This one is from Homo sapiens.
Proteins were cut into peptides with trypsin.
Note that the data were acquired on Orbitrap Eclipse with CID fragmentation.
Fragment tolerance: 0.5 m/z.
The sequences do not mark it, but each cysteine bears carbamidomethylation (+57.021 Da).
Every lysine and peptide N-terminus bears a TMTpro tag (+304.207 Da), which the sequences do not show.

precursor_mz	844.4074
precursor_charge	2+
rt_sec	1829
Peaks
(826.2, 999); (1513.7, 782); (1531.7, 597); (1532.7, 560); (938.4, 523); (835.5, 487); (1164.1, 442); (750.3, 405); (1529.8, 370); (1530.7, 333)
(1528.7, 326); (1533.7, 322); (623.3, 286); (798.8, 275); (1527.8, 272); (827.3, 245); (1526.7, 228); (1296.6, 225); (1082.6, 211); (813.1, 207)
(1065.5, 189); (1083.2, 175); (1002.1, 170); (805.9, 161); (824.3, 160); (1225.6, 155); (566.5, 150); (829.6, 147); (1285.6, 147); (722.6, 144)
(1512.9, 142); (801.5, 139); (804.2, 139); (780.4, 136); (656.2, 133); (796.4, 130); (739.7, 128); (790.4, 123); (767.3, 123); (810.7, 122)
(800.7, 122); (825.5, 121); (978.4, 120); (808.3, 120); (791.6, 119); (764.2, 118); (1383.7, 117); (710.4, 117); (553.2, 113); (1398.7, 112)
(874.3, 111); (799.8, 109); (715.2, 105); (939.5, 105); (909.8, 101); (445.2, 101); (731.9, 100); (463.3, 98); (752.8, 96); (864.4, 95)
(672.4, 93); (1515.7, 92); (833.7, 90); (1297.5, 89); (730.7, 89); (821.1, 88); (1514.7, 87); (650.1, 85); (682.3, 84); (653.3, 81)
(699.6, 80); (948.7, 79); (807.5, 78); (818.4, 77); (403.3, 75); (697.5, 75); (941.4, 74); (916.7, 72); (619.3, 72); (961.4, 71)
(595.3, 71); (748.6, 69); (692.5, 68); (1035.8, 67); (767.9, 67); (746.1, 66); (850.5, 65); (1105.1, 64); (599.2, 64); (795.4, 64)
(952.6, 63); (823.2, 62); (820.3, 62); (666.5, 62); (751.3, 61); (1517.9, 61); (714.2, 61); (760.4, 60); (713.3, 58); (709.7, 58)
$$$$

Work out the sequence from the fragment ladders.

A precursor at m/z 844.4074 with charge 2+ means a neutral mass of 1686.800 Da.

y ladder (C-terminus first), start = water + proton (19.018):
y 403.3: +384.3 = a stretch of undetermined residues
y 653.3: +250.0 = a gap consistent with H + L/I, or S + Y
y 750.3: +97.0 = P
y 864.4: +114.1 = N
y 978.4: +114.0 = N
y 1065.5: +87.1 = S
y 1225.6: +160.1 = C(+57.02)
y 1296.6: +71.0 = A
Gap from the last y ion to MH+: 391.2 = S with the terminal +304.21

The b ladder begins at 1.007 (a proton) and is read from the N-terminus:
b2 463.3: +462.3 = a gap consistent with A + S, or G + T, after taking off the terminal +304.21
b3 623.3: +160.0 = C(+57.02)
b4 710.4: +87.1 = S
b5 824.3: +113.9 = N
b6 938.4: +114.1 = N
b 1285.6: +347.2 = a stretch of undetermined residues
b 1398.7: +113.1 = L/I
b 1513.7: +115.0 = D
Final b -> MH+ less water: 156.1 = R

Result: SACSNNP<gap 250.0>LDR, incomplete where a mass is shown. I and L are not distinguished.

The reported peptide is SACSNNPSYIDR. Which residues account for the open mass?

250.0 Da is SY, whose residues add up to 250.095.
Peptide mass: 1686.796 Da (calculated).

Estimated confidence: confident
Annotation: y3 (403.3); y5 (653.3); y6 (750.3); y7 (864.4); y8 (978.4); y9 (1065.5); y10 (1225.6); y11 (1296.6); b2 (463.3); b3 (623.3); b4 (710.4); b5 (824.3); b6 (938.4); b9 (1285.6); b10 (1398.7); b11 (1513.7); y8-NH3 (961.4); b2-H2O (445.2); b4-H2O (692.5); b5-NH3 (807.5); a3 (595.3); a4 (682.3); a5 (796.4); parent-H2O++ (835.5); y6 isotope (751.3); b6 isotope (939.5); y11 isotope (1297.5); b11 isotope (1514.7)